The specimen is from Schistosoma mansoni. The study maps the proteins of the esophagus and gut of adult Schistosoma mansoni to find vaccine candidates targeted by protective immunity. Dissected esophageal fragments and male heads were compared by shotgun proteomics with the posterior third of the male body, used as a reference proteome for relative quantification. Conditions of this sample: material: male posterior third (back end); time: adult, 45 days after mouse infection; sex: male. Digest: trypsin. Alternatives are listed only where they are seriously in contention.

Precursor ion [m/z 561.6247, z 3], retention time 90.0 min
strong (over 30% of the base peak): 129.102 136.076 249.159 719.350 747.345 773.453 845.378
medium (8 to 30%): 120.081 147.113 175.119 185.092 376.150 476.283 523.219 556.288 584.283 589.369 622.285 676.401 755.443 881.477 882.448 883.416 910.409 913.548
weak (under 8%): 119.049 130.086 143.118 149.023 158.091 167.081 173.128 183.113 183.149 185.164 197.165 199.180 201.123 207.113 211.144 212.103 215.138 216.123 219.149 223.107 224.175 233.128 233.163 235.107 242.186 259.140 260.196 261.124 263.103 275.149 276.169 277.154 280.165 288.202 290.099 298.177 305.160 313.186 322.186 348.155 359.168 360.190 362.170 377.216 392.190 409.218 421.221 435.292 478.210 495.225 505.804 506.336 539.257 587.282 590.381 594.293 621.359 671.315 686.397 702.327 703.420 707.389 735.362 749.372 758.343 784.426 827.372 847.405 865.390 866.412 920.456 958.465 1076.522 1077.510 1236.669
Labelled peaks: 175.119 is y1 +R, 276.169 is y2 +T, 377.216 is y3 +T, 476.283 is y4 +V, 589.369 is y5 +I, 676.401 is y6 +S, 773.453 is y7 +P, 421.221 is b3 +RYT, 584.283 is b4 +Y, 747.345 is b5 +Y, 910.409 is b6 +Y, 158.091 is y1-NH3, 259.140 is y2-NH3, 360.190 is y3-NH3, 755.443 is y7-H2O, 495.225 is b7-H2O^2, 556.288 is a4, 719.350 is a5, 280.165 is internal-PSI-H2O, 298.177 is internal-PSI, 348.155 is internal-YPS, 136.076 is imm(Y)
Peptide call: RYTYYYPSIVTTR, probability 0.99
Elemental formula: C79H115N19O22
Calculated mass: 1681.8464 Da
Mass error: +3.5 ppm
Bonds covered: 10 of 12
Observed mass: 1681.852 Da